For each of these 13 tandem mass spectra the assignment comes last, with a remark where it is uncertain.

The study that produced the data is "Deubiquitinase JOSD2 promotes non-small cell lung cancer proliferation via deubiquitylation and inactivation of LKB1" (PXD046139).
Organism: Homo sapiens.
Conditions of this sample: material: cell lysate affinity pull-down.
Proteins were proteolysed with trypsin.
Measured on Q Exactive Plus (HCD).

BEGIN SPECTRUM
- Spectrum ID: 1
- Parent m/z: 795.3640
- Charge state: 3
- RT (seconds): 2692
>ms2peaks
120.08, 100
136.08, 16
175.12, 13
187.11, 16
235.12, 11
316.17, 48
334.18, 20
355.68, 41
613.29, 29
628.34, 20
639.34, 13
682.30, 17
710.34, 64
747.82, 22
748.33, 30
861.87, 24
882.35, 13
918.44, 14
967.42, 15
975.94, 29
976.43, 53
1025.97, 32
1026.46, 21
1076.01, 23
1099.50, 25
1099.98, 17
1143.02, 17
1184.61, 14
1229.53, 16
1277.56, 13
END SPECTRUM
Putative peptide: VSFVDIMPHQ[+0.9840]SDETSPPPEDR
Estimated probability: 40%
Competing matches: VSFVDIMPHQSDETSPPPEDR with an M+1 precursor, 25%; something else, 35%
Identified fragments, taking the likeliest candidate:
F immonium: 120.08
y1: 175.12
b2: 187.11
int. PH: 235.12
b3-H2O: 316.17
b3: 334.18
y6^2: 355.68
y5: 613.29
y6: 710.34
y13^2: 748.33
y17-H2O^2: 967.42
y17^2: 976.43
y18^2: 1025.97
y19^2: 1099.50
y20^2: 1143.02
y11: 1229.53

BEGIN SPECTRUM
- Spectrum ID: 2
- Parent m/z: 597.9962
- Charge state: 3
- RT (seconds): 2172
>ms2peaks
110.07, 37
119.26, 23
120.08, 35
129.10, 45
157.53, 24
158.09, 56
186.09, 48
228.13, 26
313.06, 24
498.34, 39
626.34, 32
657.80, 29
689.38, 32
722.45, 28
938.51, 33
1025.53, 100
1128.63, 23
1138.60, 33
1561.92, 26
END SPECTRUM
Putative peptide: NAQAGVLISTN[+0.9840]SHPILR
Estimated probability: 85%
Competing matches: something else, 15%
Molecular formula: C77H130N24O25 | Bonds covered: 5 of 16 | Order taken from the database: N1-A2, Q3-L7, T10-H13, P14-R17
Identified fragments:
H immonium: 110.07
a2: 158.09
b2: 186.09
int. AGV: 228.13
y4: 498.34
y8: 938.51
y9: 1025.53
y10: 1138.60

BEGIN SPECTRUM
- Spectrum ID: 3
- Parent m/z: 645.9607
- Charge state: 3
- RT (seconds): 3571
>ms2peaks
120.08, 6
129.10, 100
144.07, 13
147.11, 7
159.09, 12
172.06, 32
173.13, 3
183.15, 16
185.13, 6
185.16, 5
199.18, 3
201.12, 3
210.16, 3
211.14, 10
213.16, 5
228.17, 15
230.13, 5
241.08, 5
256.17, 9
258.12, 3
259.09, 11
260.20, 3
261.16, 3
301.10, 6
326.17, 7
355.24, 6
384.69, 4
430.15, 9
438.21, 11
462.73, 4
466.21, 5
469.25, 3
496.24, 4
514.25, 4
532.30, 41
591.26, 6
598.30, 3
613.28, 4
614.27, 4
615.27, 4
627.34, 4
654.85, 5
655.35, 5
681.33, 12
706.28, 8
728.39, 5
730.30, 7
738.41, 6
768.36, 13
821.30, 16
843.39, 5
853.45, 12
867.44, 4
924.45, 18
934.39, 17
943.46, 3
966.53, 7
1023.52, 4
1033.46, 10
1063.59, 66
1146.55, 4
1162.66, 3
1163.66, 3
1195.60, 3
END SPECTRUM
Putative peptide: no peptide assigned

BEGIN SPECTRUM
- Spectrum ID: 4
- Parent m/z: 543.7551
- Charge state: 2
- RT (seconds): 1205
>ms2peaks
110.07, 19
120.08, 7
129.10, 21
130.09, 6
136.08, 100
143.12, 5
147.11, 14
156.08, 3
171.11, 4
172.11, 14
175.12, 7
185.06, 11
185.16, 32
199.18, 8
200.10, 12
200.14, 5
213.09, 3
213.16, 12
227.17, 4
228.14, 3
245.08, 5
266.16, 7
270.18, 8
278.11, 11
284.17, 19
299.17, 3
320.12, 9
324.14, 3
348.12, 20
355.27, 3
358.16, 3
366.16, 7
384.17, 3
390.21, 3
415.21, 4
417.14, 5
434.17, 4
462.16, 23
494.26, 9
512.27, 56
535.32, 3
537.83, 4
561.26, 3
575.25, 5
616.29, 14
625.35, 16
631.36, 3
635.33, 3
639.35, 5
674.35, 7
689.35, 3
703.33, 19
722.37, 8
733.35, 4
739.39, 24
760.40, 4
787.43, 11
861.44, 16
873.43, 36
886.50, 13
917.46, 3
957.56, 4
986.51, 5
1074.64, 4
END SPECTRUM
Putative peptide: SN[-17.0265]YNLPMHK
Estimated probability: 70%
Competing matches: something else, 30%
Identified fragments:
H immonium: 110.07
y1-H2O: 129.10
y1-NH3: 130.09
Y immonium: 136.08
y1: 147.11
b2: 185.06
int. NL-CO: 200.14
int. NL: 228.14
y2-H2O: 266.16
int. YN: 278.11
y2: 284.17
a3: 320.12
b3: 348.12
int. PMH: 366.16
y3: 415.21
a4: 434.17
b4: 462.16
y4: 512.27
b5: 575.25
y5: 625.35
y6-NH3: 722.37
y6: 739.39

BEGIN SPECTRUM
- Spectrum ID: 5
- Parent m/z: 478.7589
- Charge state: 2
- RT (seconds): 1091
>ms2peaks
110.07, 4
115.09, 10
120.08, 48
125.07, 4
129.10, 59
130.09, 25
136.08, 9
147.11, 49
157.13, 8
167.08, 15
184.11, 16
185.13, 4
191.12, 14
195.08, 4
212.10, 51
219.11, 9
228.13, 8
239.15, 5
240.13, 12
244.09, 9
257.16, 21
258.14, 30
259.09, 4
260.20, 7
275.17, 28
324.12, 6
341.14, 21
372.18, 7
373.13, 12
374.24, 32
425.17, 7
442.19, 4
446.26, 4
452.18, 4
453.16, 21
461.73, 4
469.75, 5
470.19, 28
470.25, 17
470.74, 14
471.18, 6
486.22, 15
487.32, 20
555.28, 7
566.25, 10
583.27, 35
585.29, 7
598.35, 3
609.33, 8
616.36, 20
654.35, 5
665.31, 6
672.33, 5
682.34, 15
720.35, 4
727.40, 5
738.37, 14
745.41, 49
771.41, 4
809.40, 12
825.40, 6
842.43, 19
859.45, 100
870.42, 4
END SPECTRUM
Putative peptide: PNEEIVQK
Estimated probability: 90%
Molecular formula: C41H69N11O15 | Bonds covered: 7 of 7 | Order taken from the database: none
Identified fragments:
y1-H2O: 129.10
y1-NH3: 130.09
y1: 147.11
a2: 184.11
b2-NH3: 195.08
b2: 212.10
int. VQ: 228.13
int. NE: 244.09
y2-H2O: 257.16
y2-NH3: 258.14
int. EE: 259.09
y2: 275.17
b3-NH3: 324.12
b3: 341.14
int. EEI: 372.18
int. NEE: 373.13
y3: 374.24
a4: 442.19
b4-H2O: 452.18
b4-NH3: 453.16
prec-H2O^2: 469.75
b4: 470.19
int. NEEI: 486.22
y4: 487.32
a5: 555.28
b5-NH3: 566.25
b5: 583.27
y5-H2O: 598.35
y5: 616.36
a6: 654.35
b6-NH3: 665.31
b6: 682.34
y6-H2O: 727.40
y6: 745.41
y7-NH3: 842.43
y7: 859.45

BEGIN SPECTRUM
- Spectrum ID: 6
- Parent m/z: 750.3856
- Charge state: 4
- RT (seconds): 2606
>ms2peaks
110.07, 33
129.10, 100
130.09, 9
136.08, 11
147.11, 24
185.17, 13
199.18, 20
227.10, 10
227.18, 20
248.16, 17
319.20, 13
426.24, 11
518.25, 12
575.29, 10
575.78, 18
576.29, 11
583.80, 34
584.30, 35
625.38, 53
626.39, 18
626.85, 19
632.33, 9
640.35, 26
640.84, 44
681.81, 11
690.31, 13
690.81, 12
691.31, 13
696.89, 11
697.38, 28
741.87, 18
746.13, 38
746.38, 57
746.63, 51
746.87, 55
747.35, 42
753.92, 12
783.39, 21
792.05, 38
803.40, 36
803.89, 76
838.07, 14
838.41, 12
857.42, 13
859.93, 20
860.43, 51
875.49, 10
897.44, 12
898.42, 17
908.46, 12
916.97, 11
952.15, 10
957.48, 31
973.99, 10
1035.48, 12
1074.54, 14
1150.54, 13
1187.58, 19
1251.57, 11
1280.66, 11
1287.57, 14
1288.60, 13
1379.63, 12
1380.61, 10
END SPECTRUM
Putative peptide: KFVIHPESNNLIIIETDHN[+0.9840]AYTEATK
Estimated probability: 90%
Molecular formula: C134H208N34O44 | Bonds covered: 17 of 25 | Order taken from the database: V3-H5, P6-E7, S8-N9, T16-D17, A20-E23
Identified fragments:
H immonium: 110.07
y1-H2O: 129.10
y1-NH3: 130.09
Y immonium: 136.08
y1: 147.11
int. LI-CO: 199.18
int. PE: 227.10
int. LI: 227.18
y2: 248.16
y3: 319.20
b7^2: 426.24
y9^2: 518.25
b10-NH3^2: 575.29
b10^2: 583.80
b10^2 iso1: 584.30
b5: 625.38
b11^2: 640.35
y12-H2O^2: 681.81
y12^2: 690.81
y12^2 iso1: 691.31
b12^2: 696.89
prec-NH3^4: 746.13
prec-NH3^4 iso1: 746.38
prec-NH3^4 iso2: 746.63
y13^2: 747.35
y7: 783.39
y21^3: 792.05
y14^2: 803.89
y15^2: 860.43
y8: 898.42
y24^3: 908.46
y16^2: 916.97
y25^3: 957.48
y17^2: 973.99
y9: 1035.48
y19^2: 1074.54
y21^2: 1187.58
y11: 1251.57
y12: 1380.61

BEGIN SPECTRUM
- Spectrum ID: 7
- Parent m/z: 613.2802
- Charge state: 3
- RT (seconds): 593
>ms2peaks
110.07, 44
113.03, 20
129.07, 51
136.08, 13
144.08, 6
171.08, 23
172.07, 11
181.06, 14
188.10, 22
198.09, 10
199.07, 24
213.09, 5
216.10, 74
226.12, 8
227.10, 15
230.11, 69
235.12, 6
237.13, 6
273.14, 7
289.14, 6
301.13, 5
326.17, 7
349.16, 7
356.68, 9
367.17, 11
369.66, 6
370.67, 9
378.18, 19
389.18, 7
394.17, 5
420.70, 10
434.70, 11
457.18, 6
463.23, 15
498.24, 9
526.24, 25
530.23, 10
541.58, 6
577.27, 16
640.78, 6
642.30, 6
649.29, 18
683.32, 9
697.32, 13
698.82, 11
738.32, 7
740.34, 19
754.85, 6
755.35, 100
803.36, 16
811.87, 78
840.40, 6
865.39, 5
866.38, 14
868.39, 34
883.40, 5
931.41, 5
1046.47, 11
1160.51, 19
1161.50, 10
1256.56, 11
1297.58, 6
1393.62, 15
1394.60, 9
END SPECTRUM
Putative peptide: TNPEVHNYQPQYHPN
Estimated probability: 99%
Molecular formula: C81H112N24O26 | Bonds covered: 10 of 14 | Order taken from the database: T1-N2, P3-E4, P10-Q11, P14-N15
Identified fragments:
H immonium: 110.07
Y immonium: 136.08
a2: 188.10
b2-H2O: 198.09
b2-NH3: 199.07
y2-NH3: 213.09
b2: 216.10
int. QP: 226.12
int. PE: 227.10
y2: 230.11
int. HP: 235.12
int. VH: 237.13
int. YH-CO: 273.14
int. YH: 301.13
int. PEV: 326.17
y3-H2O: 349.16
y3: 367.17
y6-NH3^2: 369.66
y6^2: 378.18
int. YQP: 389.18
int. PEVH: 463.23
int. PQYH: 526.24
y4: 530.23
y13^3: 541.58
int. PEVHN: 577.27
y10-NH3^2: 640.78
y10^2: 649.29
y11^2: 698.82
y6-NH3: 738.32
int. PEVHNY: 740.34
y6: 755.35
y13-NH3^2: 803.36
y13^2: 811.87
y7-NH3: 866.38
y7: 883.40
y8: 1046.47
y9: 1160.51
y10: 1297.58

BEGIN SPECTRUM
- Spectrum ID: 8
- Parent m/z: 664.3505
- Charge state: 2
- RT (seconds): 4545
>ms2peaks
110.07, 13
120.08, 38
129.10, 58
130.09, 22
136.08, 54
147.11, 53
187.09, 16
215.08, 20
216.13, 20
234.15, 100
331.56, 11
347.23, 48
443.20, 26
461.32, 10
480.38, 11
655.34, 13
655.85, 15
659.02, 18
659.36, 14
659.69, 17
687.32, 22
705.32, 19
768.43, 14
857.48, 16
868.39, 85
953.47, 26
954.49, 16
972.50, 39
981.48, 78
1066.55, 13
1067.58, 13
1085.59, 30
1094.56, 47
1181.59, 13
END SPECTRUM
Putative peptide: unidentified

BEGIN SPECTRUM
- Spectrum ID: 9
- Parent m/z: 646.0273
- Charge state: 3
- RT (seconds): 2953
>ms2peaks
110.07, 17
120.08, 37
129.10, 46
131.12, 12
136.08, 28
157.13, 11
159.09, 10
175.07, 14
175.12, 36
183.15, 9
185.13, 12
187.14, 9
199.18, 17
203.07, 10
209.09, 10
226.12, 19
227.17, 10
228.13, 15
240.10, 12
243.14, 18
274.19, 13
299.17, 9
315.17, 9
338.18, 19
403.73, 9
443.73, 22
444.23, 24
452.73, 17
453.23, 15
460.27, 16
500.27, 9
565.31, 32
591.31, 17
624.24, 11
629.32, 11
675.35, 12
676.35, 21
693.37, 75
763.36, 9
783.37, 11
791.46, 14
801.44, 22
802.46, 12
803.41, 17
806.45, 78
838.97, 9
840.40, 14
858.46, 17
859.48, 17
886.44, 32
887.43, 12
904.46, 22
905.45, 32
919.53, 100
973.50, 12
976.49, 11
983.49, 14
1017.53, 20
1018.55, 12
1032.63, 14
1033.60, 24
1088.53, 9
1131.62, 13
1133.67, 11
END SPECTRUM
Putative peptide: NKPTFSQTILIQNIYR
Estimated probability: 99%
Molecular formula: C88H142N24O25 | Bonds covered: 10 of 15 | Order taken from the database: N1-K2, P3-S6, N13-I14
Identified fragments:
F immonium: 120.08
Y immonium: 136.08
y1: 175.12
int. IL-CO: 199.18
b2-NH3: 226.12
int. IL: 227.17
int. NI: 228.13
b2: 243.14
y2: 338.18
y6^2: 403.73
b8-H2O^2: 443.73
b8-H2O^2 iso1: 444.23
b8^2: 452.73
y7^2: 460.27
b9-H2O^2: 500.27
y4: 565.31
b6: 675.35
y5-NH3: 676.35
y5: 693.37
b7: 803.41
y6: 806.45
y14-NH3^2: 838.97
b8-H2O: 886.44
b8-NH3: 887.43
b8: 904.46
y7: 919.53
b9: 1017.53
y8: 1032.63
y9: 1133.67

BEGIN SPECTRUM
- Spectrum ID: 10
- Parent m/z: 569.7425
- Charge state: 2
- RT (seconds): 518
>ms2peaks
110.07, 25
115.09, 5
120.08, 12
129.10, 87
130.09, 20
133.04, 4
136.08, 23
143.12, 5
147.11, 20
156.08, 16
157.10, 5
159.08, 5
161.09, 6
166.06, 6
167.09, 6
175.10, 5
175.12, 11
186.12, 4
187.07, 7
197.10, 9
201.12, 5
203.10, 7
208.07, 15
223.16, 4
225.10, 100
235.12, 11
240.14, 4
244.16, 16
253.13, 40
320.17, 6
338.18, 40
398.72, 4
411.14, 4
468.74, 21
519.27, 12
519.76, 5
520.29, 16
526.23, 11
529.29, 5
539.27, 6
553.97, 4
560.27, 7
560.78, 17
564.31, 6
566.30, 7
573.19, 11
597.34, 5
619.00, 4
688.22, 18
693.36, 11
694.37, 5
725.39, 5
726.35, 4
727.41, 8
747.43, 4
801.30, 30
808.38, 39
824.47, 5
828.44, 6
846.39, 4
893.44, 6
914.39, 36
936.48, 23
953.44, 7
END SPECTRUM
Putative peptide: SHLLDC[+57.0215]C[+57.0215]PH
Estimated probability: 99%
Molecular formula: C46H71N15O15S2 | Bonds covered: 7 of 8 | Order taken from the database: none
Identified fragments:
H immonium: 110.07
C(cam) immonium: 133.04
y1: 156.08
a2: 197.10
b2: 225.10
y2-H2O: 235.12
y2: 253.13
b3-H2O: 320.17
b3: 338.18
y8^2: 526.23
b5: 566.30
y4: 573.19
y5: 688.22
y6: 801.30
y7: 914.39

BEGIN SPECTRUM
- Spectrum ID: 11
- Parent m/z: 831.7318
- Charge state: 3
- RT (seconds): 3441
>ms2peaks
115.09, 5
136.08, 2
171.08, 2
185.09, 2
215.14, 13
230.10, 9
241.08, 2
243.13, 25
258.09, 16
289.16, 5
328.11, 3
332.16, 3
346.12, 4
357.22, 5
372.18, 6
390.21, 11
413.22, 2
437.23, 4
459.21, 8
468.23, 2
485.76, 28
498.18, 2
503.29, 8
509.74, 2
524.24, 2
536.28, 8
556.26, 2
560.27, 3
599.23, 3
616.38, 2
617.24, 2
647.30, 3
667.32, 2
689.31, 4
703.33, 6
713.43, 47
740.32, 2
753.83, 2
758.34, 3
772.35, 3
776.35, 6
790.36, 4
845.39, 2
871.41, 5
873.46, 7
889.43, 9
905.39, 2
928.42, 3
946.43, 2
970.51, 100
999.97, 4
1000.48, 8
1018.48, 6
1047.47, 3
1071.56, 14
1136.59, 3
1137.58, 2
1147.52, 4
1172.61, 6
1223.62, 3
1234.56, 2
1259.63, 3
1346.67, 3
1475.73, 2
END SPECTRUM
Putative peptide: IEESPFSVEESSTTPC[+57.0215]PLLTGGR
Estimated probability: 99%
Molecular formula: C106H169N27O40S | Bonds covered: 19 of 22 | Order taken from the database: I1-E2, G21-R23
Identified fragments:
int. SP: 185.09
a2: 215.14
int. PC[+57.0215]-CO: 230.10
b2: 243.13
int. PC[+57.0215]: 258.09
y3: 289.16
int. EES-H2O: 328.11
int. SPF: 332.16
int. EES: 346.12
y7^2: 357.22
b3: 372.18
y4: 390.21
y8^2: 437.23
b4: 459.21
int. PC[+57.0215]PL: 468.23
y9^2: 485.76
y5: 503.29
y10^2: 536.28
b5: 556.26
int. PFSVE: 560.27
y6: 616.38
int. PFSVEE: 689.31
b6: 703.33
y7: 713.43
b7-H2O: 772.35
b7: 790.36
b8-H2O: 871.41
y8: 873.46
b8: 889.43
y9: 970.51
b9: 1018.48
y10: 1071.56
b10: 1147.52
y11: 1172.61
b11: 1234.56
y12: 1259.63
y13: 1346.67
y14: 1475.73

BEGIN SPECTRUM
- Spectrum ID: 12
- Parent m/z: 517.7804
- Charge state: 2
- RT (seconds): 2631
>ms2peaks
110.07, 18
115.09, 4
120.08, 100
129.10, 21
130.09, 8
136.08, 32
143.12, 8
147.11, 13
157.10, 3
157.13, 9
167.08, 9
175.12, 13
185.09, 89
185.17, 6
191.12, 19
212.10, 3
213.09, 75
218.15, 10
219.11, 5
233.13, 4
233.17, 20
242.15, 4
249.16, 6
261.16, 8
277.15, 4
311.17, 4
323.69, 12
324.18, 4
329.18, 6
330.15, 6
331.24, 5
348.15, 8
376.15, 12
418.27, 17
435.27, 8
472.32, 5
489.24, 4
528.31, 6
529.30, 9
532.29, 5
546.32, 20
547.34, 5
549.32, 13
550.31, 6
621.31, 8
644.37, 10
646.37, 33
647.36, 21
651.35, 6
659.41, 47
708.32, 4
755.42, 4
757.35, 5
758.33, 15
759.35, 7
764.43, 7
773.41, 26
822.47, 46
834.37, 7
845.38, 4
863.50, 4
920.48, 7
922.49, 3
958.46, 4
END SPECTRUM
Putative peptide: [+26.0157]-DAYLQSLAK
Estimated probability: 85%
Competing matches: something else, 15%
Bonds covered: 7 of 8 | Order taken from the database: D1-A2
Identified fragments:
y1-H2O: 129.10
y1-NH3: 130.09
Y immonium: 136.08
y1: 147.11
a2: 185.09
b2: 213.09
y2: 218.15
int. LQ: 242.15
int. YL-CO: 249.16
int. YL: 277.15
int. LQS-H2O: 311.17
int. LQS: 329.18
y3: 331.24
a3: 348.15
b3: 376.15
y4: 418.27
b4: 489.24
y5-H2O: 528.31
y5-NH3: 529.30
y5: 546.32
y6: 659.41
y7: 822.47

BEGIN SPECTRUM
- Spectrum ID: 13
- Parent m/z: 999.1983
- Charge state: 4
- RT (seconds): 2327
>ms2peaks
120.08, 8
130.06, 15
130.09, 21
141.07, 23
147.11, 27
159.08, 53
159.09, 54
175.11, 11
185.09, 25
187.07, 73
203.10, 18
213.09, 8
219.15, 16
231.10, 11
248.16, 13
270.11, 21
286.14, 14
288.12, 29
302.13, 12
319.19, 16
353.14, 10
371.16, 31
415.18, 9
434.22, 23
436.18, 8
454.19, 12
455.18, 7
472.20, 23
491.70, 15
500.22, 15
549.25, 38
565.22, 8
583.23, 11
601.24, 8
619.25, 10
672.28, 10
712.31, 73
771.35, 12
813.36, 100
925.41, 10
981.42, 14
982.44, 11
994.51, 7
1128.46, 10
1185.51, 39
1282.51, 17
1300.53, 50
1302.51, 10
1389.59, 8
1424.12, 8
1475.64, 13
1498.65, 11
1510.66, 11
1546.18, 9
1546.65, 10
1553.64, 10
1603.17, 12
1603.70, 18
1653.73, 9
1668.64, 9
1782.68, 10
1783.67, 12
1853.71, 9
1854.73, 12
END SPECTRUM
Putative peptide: GETTTEAVDAATAEKVFKQYANDN[-17.0265]GVDGEWTYDDATK
Estimated probability: 40%
Competing matches: GETTTEAVDAATAEKVFKQYAN[-17.0265]DNGVDGEWTYDDATK, 20%; something else, 40%
Identified fragments, taking the likeliest candidate:
F immonium: 120.08
y1-NH3: 130.09
y1: 147.11
a2: 159.08
W immonium: 159.09
int. TT-CO: 175.11
int. TT-H2O: 185.09
b2: 187.07
int. TT: 203.10
int. ET-H2O: 213.09
int. ET: 231.10
y2: 248.16
b3-H2O: 270.11
int. AVD: 286.14
b3: 288.12
int. TEA: 302.13
y3: 319.19
b4-H2O: 371.16
int. EAVD: 415.18
y4: 434.22
b5-H2O: 472.20
y8-NH3^2: 491.70
y8^2: 500.22
y5: 549.25
b6-H2O: 601.24
b6: 619.25
b7-H2O: 672.28
y6: 712.31
b8-H2O: 771.35
y7: 813.36
y8-H2O: 981.42
y9: 1128.46
y10: 1185.51
y11-H2O: 1282.51
y11: 1300.53
y25^2: 1424.12
y14: 1553.64
y15: 1668.64
y16: 1782.68
y16 iso1: 1783.67
y17: 1853.71